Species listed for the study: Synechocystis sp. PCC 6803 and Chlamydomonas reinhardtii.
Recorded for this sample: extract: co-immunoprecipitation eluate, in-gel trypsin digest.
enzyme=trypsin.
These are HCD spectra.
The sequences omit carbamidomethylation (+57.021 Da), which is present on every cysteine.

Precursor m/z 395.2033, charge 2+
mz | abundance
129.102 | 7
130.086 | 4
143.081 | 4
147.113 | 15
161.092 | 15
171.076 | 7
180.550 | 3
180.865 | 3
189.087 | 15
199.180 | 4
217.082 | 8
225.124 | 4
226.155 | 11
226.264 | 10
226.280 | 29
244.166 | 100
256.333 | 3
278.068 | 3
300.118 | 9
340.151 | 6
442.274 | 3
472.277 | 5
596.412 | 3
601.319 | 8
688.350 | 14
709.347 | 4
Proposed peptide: TSELDPK
Match confidence: 99%
Modified residues: none | Chemical formula: C33H56N8O14 | Calculated mass: 788.3916 Da | Precursor mass error: +0.6 ppm | Bonds covered: 5 of 6 | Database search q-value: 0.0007 | Source protein: Ribosomal protein (CHLRE_02g088900v5, A8I8Z4) | Location: 78-84 | Species: Chlamydomonas reinhardtii | Order not shown by the fragments: L4-D5
Fragment annotation:
129.102: y1-H2O
130.086: y1-NH3
147.113: y1
161.092: a2
171.076: b2-H2O
189.087: b2
217.082: SE internal
226.155: y2-H2O
244.166: y2
300.118: b3-H2O
472.277: y4
601.319: y5
688.350: y6